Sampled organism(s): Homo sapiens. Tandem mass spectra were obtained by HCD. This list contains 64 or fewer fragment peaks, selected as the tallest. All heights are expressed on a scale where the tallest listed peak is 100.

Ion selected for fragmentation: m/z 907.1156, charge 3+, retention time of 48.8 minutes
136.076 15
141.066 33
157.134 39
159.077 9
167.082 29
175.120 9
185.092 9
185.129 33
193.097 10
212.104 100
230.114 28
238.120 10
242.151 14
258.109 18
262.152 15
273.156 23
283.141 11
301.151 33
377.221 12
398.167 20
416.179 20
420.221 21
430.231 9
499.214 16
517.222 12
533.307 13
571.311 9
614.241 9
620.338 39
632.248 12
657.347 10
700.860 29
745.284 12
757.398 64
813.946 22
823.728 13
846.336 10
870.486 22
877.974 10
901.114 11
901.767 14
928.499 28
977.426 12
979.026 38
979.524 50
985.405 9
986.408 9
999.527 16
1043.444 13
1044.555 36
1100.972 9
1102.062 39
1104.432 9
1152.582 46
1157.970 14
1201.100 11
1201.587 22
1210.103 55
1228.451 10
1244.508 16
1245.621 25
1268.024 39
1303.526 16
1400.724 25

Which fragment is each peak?
b2-H2O = 141.066, b2 = 159.077, y1 = 175.120, b3-H2O = 212.104, b3 = 230.114, internal QL = 242.151, internal AAD = 258.109, a4 = 273.156, b4-H2O = 283.141, b4 = 301.151, b5-H2O = 398.167, b5 = 416.179, y4 = 420.221, b6-H2O = 499.214, b6 = 517.222, y5 = 533.307, b7-H2O = 614.241, y6 = 620.338, b7 = 632.248, y12^2+ = 657.347, y13^2+ = 700.860, b8-H2O = 745.284, y7 = 757.398, y15^2+ = 813.946, b9-H2O = 846.336, y8 = 870.486, y16^2+ = 877.974, parent-H2O^3+ = 901.114, y17^2+ = 928.499, y18^2+ = 979.026, y18^2+ 13C = 979.524, y9 = 999.527, y19^2+ = 1044.555, y20^2+ = 1102.062, y21^2+ = 1152.582, y22-H2O^2+ = 1201.100, y22-NH3^2+ = 1201.587, y22^2+ = 1210.103, y23^2+ = 1245.621, y13 = 1400.724

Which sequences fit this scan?
GTAADTDMTTQLISSNLELHSLSTGR
Assignment confidence: confident, 99%
Alternatives: -

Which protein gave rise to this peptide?
Proteasome subunit beta type-7 (PSMB7, Q99436), residues 90 to 115.

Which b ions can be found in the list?
b2, b3, b4, b5, b6 and b7.